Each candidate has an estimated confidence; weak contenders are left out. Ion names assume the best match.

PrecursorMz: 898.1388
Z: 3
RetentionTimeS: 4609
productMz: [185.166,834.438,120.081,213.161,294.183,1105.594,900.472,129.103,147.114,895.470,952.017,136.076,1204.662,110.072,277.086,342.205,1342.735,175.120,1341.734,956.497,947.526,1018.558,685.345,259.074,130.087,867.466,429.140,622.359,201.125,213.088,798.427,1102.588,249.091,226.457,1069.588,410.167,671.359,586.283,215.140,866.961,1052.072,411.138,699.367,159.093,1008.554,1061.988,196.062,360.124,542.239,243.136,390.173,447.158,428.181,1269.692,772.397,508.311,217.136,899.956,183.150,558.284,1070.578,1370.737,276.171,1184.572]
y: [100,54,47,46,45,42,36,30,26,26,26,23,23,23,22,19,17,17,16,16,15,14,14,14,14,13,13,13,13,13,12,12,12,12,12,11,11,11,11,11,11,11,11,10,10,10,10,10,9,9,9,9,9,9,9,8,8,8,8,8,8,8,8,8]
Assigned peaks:
- 147.114: y1
- 294.183: y2
- 508.311: y4
- 622.359: y5
- 834.438: y7
- 947.526: y8
- 1018.558: y9
- 1105.594: y10
- 1204.662: y11
- 1341.734: y12
- 671.359: y12 2+
- 866.961: y15 2+
- 895.470: y16 2+
- 952.017: y17 2+
- 1008.554: y18 2+
- 1052.072: y19 2+
- 1102.588: y20 2+
- 213.161: b2
- 342.205: b3
- 129.103: y1-H2O
- 130.087: y1-NH3
- 276.171: y2-H2O
- 772.397: b7-H2O
- 185.166: a2
- 201.125: SI internal
- 213.088: PD internal
- 215.140: TI internal
- 243.136: IE internal
- 249.091: M(ox)T internal
- 259.074: EM(ox)-H2O internal
- 277.086: EM(ox) internal
- 390.173: IEM(ox) internal
- 428.181: PDNT internal
- 110.072: H immonium
- 120.081: F immonium
- 867.466: y15 2+ M+1
- 1342.735: y12 M+1
Interpretation: VIEM(ox)TSILGPFFHVSALPDNTIFK (firm, 99%)
Calculated mass: 2691.3982 Da
Observed mass: 2691.395 Da

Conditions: Digestion: trypsin. Peptides were fragmented with HCD.